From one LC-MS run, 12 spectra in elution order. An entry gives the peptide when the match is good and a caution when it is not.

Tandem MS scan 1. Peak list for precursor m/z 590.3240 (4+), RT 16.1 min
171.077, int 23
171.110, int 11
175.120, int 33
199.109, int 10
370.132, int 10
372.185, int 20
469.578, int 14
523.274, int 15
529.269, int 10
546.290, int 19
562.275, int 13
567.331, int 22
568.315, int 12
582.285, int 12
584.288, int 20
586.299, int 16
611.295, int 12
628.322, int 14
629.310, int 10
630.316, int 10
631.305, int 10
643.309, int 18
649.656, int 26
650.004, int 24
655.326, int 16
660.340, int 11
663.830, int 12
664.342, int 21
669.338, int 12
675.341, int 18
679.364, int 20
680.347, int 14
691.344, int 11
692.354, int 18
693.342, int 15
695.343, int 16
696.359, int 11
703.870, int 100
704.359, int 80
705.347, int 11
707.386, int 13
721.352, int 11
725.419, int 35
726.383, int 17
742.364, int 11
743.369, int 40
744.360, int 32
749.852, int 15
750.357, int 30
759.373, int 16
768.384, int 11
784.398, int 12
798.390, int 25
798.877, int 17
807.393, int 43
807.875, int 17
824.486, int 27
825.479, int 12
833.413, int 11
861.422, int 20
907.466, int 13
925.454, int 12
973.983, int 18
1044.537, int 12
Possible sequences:
#1 LGIKPESVQPH[+57.0215]RPTTNPNTSK - 0.70
#2 other - 0.30
Measured neutral mass: 2357.267 Da
Peak labels: 703.870 -> y12++, 743.369 -> y7-H2O+, 725.419 -> b7+, 744.360 -> y7-NH3+, 824.486 -> b8+, 649.656 -> y17+++, 372.185 -> y7-H2O++, 546.290 -> y5+, 643.309 -> y6-NH3+, 692.354 -> y18+++, 973.983 -> y17++, 695.343 -> y12-NH3++, 655.326 -> y11++, 759.373 -> y13-NH3++, 469.578 -> y12+++, 925.454 -> y16++, 660.340 -> y6+, 171.110 -> b2+, 529.269 -> y5-NH3+

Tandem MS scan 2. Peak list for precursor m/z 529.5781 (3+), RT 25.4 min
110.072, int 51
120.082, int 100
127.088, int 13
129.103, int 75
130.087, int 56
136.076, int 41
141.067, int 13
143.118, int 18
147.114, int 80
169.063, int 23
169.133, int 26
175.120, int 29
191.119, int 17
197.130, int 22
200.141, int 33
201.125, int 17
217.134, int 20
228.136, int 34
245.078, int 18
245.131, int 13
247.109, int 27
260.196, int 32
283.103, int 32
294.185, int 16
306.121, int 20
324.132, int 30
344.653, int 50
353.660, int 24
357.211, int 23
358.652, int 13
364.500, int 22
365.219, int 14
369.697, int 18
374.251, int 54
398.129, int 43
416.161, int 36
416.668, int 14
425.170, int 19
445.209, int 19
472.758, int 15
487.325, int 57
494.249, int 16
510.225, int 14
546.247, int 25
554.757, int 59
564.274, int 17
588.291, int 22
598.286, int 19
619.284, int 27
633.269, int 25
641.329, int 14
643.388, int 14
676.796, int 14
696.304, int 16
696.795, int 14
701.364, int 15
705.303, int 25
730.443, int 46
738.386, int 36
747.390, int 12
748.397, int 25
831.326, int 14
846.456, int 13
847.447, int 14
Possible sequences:
#1 EH[+57.0215]WSHDPFEAFK - 0.55
#2 [+57.0215]-EHWSHDPFEAFK - 0.10
#3 E[+57.0215]HWSHDPFEAFK - 0.05
#4 other - 0.30
Measured neutral mass: 1585.712 Da
Peak labels, taking the likeliest candidate: 120.082 -> F immonium, 147.114 -> y1+, 129.103 -> y1-H2O+, 130.087 -> y1-NH3+, 110.072 -> H immonium, 738.386 -> y6+, 416.161 -> b6-H2O++, 324.132 -> b2+, 306.121 -> b2-H2O+, 425.170 -> b6++, 445.209 -> internal-PFEA, 369.697 -> y6++, 294.185 -> y2+, 641.329 -> y5+, 831.326 -> b6-H2O+, 365.219 -> y3+, 358.652 -> b5-H2O++

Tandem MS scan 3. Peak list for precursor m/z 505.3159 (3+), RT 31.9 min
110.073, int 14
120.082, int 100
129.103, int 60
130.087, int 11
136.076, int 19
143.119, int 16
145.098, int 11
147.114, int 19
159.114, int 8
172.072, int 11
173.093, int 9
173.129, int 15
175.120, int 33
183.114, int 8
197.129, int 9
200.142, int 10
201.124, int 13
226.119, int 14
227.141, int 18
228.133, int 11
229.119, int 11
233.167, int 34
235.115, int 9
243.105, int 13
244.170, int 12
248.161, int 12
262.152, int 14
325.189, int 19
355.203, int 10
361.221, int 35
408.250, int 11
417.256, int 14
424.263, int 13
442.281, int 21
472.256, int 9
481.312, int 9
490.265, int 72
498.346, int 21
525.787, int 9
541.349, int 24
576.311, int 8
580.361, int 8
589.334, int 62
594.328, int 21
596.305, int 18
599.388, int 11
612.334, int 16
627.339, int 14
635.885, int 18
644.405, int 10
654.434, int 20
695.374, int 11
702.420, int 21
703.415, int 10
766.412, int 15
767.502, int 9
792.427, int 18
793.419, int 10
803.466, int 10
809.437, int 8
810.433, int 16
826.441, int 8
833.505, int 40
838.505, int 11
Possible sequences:
#1 [+27.9949]-VVQVVKPHTPLIR - 0.75
#2 other - 0.25
Measured neutral mass: 1512.926 Da
Peak labels: 833.505 -> y7+, 175.120 -> y1+, 498.346 -> y4+, 635.885 -> y11-NH3++, 227.141 -> b2+, 417.256 -> y7++, 110.073 -> H immonium, 599.388 -> y5+, 408.250 -> y7-H2O++, 644.405 -> y11++, 355.203 -> b3+, 481.312 -> y4-NH3+, 580.361 -> y10++

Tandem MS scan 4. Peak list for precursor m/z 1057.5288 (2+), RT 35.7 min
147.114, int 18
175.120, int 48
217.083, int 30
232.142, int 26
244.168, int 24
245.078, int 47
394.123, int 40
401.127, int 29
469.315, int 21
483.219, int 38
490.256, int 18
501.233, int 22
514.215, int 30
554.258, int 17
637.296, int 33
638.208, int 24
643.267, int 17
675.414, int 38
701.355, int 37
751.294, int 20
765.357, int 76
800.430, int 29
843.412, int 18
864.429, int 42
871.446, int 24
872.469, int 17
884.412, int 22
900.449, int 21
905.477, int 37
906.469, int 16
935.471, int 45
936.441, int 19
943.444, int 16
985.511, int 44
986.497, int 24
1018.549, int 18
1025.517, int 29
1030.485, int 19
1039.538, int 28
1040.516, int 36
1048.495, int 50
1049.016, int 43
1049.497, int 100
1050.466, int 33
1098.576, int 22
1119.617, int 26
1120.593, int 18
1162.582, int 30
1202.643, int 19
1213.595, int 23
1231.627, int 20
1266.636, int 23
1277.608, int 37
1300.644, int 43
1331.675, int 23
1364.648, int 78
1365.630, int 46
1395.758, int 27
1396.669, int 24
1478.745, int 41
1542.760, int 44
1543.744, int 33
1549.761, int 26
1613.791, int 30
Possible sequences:
#1 ESVNAAFEM[+15.9949]TLTEGSK[+14.0157]LEK - 0.20
#2 ESVNAAFEM[+15.9949]TLTEGSKLE[+14.0157]K - 0.10
#3 ESVNAAFEM[+15.9949]TLTE[+14.0157]GSKLEK - 0.10
#4 other - 0.60
Measured neutral mass: 2113.043 Da
Peak labels, taking the likeliest candidate: 1048.495 -> precursor-H2O++, 1542.760 -> y13+, 1049.016 -> precursor-NH3++, 675.414 -> y6+, 483.219 -> b5-H2O+, 905.477 -> y8+, 217.083 -> b2+, 1613.791 -> y14+, 1025.517 -> precursor-CH4SO++, 1119.617 -> y10+, 1266.636 -> y11+, 501.233 -> b5+, 147.114 -> y1+, 554.258 -> b6-H2O+

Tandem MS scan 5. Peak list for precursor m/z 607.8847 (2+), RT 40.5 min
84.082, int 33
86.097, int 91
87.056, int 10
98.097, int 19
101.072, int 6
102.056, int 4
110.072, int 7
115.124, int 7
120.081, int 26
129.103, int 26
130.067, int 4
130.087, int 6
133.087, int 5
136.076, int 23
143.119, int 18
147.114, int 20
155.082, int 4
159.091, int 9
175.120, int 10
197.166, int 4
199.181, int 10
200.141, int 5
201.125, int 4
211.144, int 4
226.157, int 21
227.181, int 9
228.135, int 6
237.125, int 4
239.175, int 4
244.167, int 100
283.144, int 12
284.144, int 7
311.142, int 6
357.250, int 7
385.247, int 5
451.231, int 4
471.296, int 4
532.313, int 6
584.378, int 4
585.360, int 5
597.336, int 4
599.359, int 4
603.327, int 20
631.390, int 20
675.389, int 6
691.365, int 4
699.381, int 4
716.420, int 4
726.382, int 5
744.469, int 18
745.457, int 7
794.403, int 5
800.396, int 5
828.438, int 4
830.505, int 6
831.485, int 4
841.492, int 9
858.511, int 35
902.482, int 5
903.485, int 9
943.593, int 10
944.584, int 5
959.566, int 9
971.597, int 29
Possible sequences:
#1 K[+14.0157]IEFVLNLPK - 0.90
Modified residues: methylation on K1 | Molecular formula: C59H99N13O14 | Intensity explained: 66% | Measured neutral mass: 1213.755 Da | Stretches of unproven order: K1-I2
Peak labels: 244.167 -> y2+, 86.097 -> L/I immonium, 858.511 -> b7+, 84.082 -> K-NH3 immonium, 971.597 -> b8+, 129.103 -> y1-H2O+, 120.081 -> F immonium, 226.157 -> y2-H2O+, 147.114 -> y1+, 631.390 -> b5+, 744.469 -> b6+, 87.056 -> N immonium, 959.566 -> y8+, 841.492 -> b7-NH3+, 115.124 -> a1+, 357.250 -> y3+, 228.135 -> internal-LN, 830.505 -> y7+, 532.313 -> b4+, 130.087 -> y1-NH3+, 200.141 -> internal-LN-CO, 385.247 -> b3+, 239.175 -> b2-NH3+, 102.056 -> E immonium, 599.359 -> precursor-NH3++, 471.296 -> y4+, 584.378 -> y5+, 211.144 -> internal-LP

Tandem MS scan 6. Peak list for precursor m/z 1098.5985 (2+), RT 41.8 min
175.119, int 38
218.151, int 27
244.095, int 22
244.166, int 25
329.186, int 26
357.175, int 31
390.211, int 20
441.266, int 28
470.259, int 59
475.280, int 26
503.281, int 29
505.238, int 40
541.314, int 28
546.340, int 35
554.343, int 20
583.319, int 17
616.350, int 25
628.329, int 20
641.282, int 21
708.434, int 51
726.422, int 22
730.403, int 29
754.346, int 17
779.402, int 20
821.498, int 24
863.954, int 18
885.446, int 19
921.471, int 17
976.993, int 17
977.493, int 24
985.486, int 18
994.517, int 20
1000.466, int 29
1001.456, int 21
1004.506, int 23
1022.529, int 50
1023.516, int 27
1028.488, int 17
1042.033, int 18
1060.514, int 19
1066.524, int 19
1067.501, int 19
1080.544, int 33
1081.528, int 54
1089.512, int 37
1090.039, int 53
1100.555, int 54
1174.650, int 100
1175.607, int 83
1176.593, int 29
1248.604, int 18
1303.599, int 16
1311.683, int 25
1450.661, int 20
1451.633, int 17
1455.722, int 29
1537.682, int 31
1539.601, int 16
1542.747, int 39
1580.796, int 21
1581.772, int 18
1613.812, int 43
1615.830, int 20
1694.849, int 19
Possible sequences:
#1 ILQDIASGSHPFSQVLKEAK[+27.9949] - 0.60
#2 ILQDIASGSHPFSQVLK[+27.9949]EAK - 0.25
#3 other - 0.15
Protein match: NADH-ubiquinone oxidoreductase 75 kDa subunit, mitochondrial (NDUFS1, P28331) | Species: Homo sapiens | Measured neutral mass: 2195.182 Da
Peak labels, taking the likeliest candidate: 1174.650 -> y10+, 470.259 -> b4+, 1022.529 -> b10+, 1613.812 -> y15+, 357.175 -> y3-H2O+, 503.281 -> y4+, 1455.722 -> y13+, 1311.683 -> y11+, 977.493 -> y18-NH3++ M+1, 1004.506 -> b10-H2O+, 1580.796 -> b15+, 885.446 -> b9+, 1248.604 -> b12-H2O+, 863.954 -> y16++, 985.486 -> y18++, 1042.033 -> y19++, 921.471 -> y17++, 976.993 -> y18-NH3++

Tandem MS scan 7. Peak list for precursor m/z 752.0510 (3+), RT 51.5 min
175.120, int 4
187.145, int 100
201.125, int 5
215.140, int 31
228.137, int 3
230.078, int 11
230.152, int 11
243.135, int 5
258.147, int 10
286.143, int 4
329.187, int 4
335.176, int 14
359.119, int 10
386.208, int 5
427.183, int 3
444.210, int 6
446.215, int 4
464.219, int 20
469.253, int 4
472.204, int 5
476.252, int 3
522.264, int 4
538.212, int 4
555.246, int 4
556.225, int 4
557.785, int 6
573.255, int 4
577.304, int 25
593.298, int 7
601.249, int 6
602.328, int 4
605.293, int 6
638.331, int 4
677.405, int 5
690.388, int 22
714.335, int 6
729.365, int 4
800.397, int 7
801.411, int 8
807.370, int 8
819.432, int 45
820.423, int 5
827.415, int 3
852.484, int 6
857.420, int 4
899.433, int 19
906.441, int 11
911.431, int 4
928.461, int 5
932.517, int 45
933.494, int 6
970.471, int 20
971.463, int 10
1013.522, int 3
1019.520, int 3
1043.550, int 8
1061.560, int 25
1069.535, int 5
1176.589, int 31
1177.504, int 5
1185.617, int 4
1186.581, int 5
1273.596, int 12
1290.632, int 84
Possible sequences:
#1 [+57.0215]-TVQPKPDYGAAVAFFEETAR - 0.65
#2 other - 0.35
Measured neutral mass: 2253.131 Da
Peak labels: 970.471 -> y8+, 899.433 -> y7+, 230.152 -> a2+, 258.147 -> b2+, 593.298 -> b11++, 605.293 -> y5+, 557.785 -> b10++, 1069.535 -> y9+, 386.208 -> b3+, 522.264 -> b9++, 175.120 -> y1+, 476.252 -> y4+

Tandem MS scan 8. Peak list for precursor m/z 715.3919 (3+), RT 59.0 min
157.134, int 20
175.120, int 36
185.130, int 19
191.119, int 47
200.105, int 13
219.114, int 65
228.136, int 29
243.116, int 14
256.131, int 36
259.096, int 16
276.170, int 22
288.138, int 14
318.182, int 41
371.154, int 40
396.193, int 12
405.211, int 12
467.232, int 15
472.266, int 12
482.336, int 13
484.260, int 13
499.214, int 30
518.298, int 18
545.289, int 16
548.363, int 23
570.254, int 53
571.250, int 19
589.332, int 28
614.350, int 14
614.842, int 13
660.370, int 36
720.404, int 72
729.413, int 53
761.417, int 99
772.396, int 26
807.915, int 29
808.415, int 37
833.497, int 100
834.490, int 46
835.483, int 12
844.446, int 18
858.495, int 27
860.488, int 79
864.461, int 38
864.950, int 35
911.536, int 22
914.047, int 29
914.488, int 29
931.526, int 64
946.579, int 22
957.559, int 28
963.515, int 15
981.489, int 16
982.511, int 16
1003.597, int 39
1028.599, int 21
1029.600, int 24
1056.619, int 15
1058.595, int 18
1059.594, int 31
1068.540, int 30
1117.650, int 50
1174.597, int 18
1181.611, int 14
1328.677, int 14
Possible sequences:
#1 AFVVLASQFLSHDPE[+14.0157]QLTK - 0.65
#2 AFVVLASQFLSHDPEQLTK[+14.0157] - 0.15
#3 other - 0.20
Protein match: Acyl-coenzyme A synthetase ACSM2A, mitochondrial (ACSM2A, Q08AH3) | Species: Homo sapiens | Measured neutral mass: 2143.154 Da
Peak labels, taking the likeliest candidate: 219.114 -> b2+, 729.413 -> y6+, 191.119 -> a2+, 318.182 -> b3+, 864.461 -> y15++, 808.415 -> y14++ M+1, 1059.594 -> b10-NH3+, 1068.540 -> y9+, 807.915 -> y14++, 772.396 -> y13++, 844.446 -> y7+, 1058.595 -> b10-H2O+, 981.489 -> y8+, 963.515 -> b9+, 1328.677 -> y11+, 614.350 -> y5-H2O+, 1181.611 -> y10+

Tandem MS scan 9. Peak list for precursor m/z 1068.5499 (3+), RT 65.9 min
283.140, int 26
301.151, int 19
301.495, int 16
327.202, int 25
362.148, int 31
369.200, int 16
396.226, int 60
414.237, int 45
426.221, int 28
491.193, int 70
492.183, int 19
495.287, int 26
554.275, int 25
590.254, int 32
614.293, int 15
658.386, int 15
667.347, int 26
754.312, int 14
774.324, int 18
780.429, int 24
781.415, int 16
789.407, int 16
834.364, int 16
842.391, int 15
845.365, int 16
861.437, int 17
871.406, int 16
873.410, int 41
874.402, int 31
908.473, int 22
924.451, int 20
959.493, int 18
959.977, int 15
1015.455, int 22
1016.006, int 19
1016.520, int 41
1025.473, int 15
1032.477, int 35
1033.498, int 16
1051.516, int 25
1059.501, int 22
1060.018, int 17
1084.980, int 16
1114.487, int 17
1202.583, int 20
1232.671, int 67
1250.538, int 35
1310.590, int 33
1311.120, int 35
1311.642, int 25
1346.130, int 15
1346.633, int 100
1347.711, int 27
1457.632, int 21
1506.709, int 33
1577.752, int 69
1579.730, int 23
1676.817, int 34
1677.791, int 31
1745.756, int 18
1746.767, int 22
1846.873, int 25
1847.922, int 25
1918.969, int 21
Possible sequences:
#1 LVNSVAGC[+57.0215]ADDALAGLVAC[+57.0215]NPNLQLLQGH[+57.0215]R - 0.40
#2 other - 0.60
Measured neutral mass: 3202.628 Da
Peak labels: 1232.671 -> y10+, 396.226 -> b4-H2O+, 414.237 -> b4+, 1506.709 -> b29-NH3++, 426.221 -> y3+, 495.287 -> b5-H2O+, 283.140 -> internal-VNS-H2O, 327.202 -> b3+, 554.275 -> y4+, 301.151 -> internal-VNS, 959.493 -> y17++, 369.200 -> y2+, 789.407 -> y13++

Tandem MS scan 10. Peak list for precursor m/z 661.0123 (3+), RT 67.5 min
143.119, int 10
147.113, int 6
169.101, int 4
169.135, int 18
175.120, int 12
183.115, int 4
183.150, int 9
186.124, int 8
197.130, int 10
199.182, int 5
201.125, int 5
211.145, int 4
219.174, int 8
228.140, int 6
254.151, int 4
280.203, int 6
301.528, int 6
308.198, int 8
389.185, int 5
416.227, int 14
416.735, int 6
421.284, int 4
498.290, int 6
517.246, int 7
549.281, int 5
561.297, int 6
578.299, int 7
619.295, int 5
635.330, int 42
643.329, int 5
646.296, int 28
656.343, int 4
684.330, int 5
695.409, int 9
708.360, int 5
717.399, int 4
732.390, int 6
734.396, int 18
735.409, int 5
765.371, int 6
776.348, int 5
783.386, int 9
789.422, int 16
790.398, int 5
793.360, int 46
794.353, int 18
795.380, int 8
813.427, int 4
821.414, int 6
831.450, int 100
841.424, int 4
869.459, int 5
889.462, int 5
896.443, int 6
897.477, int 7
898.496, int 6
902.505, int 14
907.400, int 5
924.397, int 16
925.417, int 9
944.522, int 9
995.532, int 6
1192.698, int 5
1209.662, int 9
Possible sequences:
#1 [+57.0215]-LAM[+15.9949]QEFMILPVGAANFR - 0.75
#2 other - 0.25
Measured neutral mass: 1980.015 Da
Peak labels: 831.450 -> y8+, 793.360 -> b6+, 635.330 -> y6+, 646.296 -> b5+, 169.135 -> internal-PV-CO, 734.396 -> y7+, 924.397 -> b7+, 416.227 -> y8++, 175.120 -> y1+, 143.119 -> a1+, 197.130 -> internal-PV, 183.150 -> internal-LP-CO, 944.522 -> y9+, 517.246 -> b4+, 578.299 -> y5+, 389.185 -> b3+, 254.151 -> internal-PVG, 211.145 -> internal-LP

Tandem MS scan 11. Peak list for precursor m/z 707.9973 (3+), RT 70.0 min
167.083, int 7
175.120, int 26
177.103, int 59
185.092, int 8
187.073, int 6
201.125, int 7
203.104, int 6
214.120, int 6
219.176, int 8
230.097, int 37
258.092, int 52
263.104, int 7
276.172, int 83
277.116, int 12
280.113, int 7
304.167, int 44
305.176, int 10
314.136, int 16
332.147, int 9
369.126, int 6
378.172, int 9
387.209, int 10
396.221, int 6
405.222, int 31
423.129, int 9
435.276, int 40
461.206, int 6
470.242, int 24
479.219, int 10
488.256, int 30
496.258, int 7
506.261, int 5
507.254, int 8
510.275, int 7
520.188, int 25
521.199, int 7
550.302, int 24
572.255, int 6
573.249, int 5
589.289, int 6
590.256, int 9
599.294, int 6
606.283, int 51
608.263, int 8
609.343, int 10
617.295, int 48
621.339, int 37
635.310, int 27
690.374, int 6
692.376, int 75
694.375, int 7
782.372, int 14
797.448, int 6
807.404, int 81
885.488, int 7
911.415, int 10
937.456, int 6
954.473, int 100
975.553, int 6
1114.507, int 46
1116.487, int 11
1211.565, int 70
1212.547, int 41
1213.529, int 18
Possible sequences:
#1 [+57.0215]-FVTTEFEPC[+57.0215]FDAADFIR - 0.65
#2 other - 0.35
Measured neutral mass: 2120.970 Da
Peak labels: 954.473 -> y8+, 276.172 -> a2+, 807.404 -> y7+, 692.376 -> y6+, 1211.565 -> y10+, 177.103 -> a1+, 258.092 -> internal-PC[+57.0215], 606.283 -> y10++, 617.295 -> b5-H2O+, 1114.507 -> y9+, 304.167 -> b2+, 435.276 -> y3+, 230.097 -> internal-PC[+57.0215]-CO, 621.339 -> y5+, 488.256 -> b4-H2O+, 635.310 -> b5+, 175.120 -> y1+, 520.188 -> internal-PC[+57.0215]FD, 550.302 -> y4+, 314.136 -> internal-TTE-H2O, 782.372 -> b6+, 387.209 -> b3-H2O+, 479.219 -> internal-TTEF, 911.415 -> b7+, 332.147 -> internal-TTE, 185.092 -> internal-TT-H2O, 263.104 -> internal-FD, 201.125 -> internal-VT, 203.104 -> internal-TT, 187.073 -> internal-DA, 506.261 -> b4+

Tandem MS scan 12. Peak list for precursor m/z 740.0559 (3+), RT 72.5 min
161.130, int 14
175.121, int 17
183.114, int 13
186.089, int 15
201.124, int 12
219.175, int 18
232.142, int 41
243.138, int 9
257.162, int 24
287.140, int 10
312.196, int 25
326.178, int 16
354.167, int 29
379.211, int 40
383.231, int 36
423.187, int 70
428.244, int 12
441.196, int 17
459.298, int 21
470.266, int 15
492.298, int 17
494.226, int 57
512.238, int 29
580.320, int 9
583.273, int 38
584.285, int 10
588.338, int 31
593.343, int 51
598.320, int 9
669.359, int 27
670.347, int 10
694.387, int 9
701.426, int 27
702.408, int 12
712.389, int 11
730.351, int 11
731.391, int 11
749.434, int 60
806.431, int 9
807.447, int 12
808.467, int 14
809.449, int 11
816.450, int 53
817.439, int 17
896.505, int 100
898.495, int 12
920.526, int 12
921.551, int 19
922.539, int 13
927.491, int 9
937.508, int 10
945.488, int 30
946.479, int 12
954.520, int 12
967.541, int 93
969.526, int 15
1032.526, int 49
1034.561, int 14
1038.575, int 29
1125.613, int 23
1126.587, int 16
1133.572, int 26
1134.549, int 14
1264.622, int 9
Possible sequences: unidentified
Measured neutral mass: 2217.146 Da

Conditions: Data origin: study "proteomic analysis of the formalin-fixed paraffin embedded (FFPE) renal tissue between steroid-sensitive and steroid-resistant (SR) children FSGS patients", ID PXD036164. The analysed material came from Homo sapiens. Experimental condition: material: kidney biopsy, formalin-fixed paraffin-embedded; clinical group: focal segmental glomerulosclerosis (children). Enzyme used for proteolysis: trypsin. The measurements used Q Exactive HF as the mass spectrometer and HCD for fragmentation.